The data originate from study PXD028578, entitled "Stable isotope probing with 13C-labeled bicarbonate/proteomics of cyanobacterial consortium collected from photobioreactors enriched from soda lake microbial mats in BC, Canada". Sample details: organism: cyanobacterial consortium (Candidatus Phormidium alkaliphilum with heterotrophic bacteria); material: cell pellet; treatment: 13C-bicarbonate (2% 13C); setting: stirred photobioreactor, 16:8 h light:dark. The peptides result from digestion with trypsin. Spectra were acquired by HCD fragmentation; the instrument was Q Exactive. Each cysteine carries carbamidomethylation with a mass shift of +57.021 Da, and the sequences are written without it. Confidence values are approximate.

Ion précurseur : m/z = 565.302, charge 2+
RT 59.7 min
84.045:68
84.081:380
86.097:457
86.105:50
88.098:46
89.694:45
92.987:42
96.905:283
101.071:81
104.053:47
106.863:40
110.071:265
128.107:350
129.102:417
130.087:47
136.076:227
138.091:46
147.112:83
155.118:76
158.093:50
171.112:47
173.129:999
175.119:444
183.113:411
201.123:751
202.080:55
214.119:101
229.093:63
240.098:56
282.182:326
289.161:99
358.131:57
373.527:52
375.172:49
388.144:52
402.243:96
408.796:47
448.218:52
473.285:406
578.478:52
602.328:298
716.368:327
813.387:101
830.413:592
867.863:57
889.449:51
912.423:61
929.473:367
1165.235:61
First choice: VTVNNEALNR [secure]
Chemical formula: C46H80N16O17
Calculated mass: 1128.5887 Da
Bond coverage: 8 of 9
Residues whose order the peaks leave open: V1-T2
Annotated peaks: 84.045: immonium E-H2O; 86.097: immonium L/I; 158.093: y1-NH3; 173.129: a2; 175.119: y1; 183.113: b2-H2O; 201.123: b2; 214.119: int. VN; 229.093: int. NN; 282.182: b3-H2O; 289.161: y2; 402.243: y3; 473.285: y4; 602.328: y5; 716.368: y6; 813.387: y7-NH3; 830.413: y7; 929.473: y8